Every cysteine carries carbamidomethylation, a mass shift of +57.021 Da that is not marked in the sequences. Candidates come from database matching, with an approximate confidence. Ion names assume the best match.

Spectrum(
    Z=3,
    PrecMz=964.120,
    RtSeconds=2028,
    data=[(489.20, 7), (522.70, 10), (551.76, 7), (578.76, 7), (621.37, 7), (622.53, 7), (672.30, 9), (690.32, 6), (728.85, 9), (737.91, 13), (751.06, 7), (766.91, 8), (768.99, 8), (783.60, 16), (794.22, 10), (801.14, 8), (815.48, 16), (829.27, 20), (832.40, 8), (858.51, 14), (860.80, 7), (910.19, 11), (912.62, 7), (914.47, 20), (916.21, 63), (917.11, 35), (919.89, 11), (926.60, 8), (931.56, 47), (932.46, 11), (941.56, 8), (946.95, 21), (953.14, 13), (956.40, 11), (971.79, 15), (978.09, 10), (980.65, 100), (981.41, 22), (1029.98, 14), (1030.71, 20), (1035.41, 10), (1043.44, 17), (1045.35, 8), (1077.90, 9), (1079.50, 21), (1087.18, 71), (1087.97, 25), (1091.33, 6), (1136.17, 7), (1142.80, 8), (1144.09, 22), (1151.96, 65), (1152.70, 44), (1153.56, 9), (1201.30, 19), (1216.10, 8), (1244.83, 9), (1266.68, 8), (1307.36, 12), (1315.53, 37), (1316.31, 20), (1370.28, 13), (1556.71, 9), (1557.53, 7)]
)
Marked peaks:
y10^2	578.76
y5	621.37
y12^2	672.30
a6	690.32
y13^2	728.85
y14^2	794.22
y21^3	801.14
y7	829.27
b7	832.40
y15^2	858.51
b8-NH3	914.47
y16^2	916.21
b8	931.56
b8 M+1	932.46
y17^2	980.65
y18^2	1029.98
y9	1043.44
y19^2	1087.18
y20^2	1151.96
y21^2	1201.30
y23^2	1315.53
Likeliest peptide: FINDVENVEN(+0.98)EMLEGIVDAHPDYVK
ID confidence: 75%
Alternative assignments: none of these - 25%
Observed mass: 2889.338 Da

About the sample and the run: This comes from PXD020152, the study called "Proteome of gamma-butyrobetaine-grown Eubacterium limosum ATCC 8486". Sample source (organism): Eubacterium limosum. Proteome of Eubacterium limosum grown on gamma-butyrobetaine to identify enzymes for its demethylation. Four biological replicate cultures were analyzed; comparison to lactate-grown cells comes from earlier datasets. Experimental condition: strain: ATCC 8486; genome: CP019962.1; material: cells; treatment: gamma-butyrobetaine as growth substrate; dose: 50 mM; medium: defined anaerobic low salt medium. Digestion enzyme: trypsin. The peptides were measured on Orbitrap Fusion. Low-resolution MS/MS; allow 0.5 m/z on fragment masses.